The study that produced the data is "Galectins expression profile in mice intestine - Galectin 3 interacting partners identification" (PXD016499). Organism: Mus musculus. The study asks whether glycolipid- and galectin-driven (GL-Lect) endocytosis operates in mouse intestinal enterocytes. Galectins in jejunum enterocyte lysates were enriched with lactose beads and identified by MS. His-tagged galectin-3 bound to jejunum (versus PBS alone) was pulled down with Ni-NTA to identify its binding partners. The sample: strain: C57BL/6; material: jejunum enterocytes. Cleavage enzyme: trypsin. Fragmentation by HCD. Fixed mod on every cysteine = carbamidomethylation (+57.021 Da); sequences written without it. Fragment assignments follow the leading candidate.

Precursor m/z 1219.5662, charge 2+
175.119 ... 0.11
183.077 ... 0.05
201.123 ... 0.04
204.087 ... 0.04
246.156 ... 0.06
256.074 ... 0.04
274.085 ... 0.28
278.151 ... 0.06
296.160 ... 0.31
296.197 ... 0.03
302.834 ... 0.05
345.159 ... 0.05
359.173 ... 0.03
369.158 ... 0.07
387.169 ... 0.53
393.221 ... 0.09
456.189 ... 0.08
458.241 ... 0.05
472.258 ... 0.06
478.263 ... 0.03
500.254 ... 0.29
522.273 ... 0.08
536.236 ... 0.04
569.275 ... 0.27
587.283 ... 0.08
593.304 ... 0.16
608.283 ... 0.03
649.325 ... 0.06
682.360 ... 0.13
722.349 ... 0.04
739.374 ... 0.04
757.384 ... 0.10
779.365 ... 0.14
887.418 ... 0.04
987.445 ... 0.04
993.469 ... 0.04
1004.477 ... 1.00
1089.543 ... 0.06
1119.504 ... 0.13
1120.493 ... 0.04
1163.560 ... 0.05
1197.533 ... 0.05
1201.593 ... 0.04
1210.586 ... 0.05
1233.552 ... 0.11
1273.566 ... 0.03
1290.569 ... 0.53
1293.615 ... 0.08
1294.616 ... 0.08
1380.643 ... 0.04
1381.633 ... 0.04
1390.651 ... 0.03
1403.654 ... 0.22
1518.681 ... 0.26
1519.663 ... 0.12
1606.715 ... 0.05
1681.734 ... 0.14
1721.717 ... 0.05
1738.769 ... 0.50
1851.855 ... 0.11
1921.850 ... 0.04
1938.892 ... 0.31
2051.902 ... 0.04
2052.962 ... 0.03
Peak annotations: y1+ (175.119) | int IS (201.123) | y2+ (246.156) | b2-H2O+ (256.074) | b2+ (274.085) | a3+ (359.173) | b3-H2O+ (369.158) | b3+ (387.169) | y3+ (393.221) | a4+ (472.258) | b4+ (500.254) | y4+ (522.273) | b5-H2O+ (569.275) | b5+ (587.283) | y5+ (593.304) | b6-H2O+ (682.360) | y6+ (722.349) | b7-H2O+ (739.374) | b7+ (757.384) | y7+ (779.365) | y9-NH3+ (987.445) | y9+ (1004.477) | y10+ (1119.504) | y11+ (1233.552) | y12+ (1290.569) | y13+ (1403.654) | y14+ (1518.681) | y15+ (1681.734) | y16-NH3+ (1721.717) | y16+ (1738.769) | y17+ (1851.855) | y18-NH3+ (1921.850) | y18+ (1938.892)
Call: (ac)-ACLISLGYDIGNDPQGEAEFAR
Assignment confidence: 0.85
Mods: acetylation on the N-terminus
Elemental formula: C105H160N28O37S
Calculated monoisotopic mass: 2437.1220 Da
Precursor mass error: -1.7 ppm
Bond coverage: 19 of 21
Species: Mus musculus
Precursor neutral mass: 2437.118 Da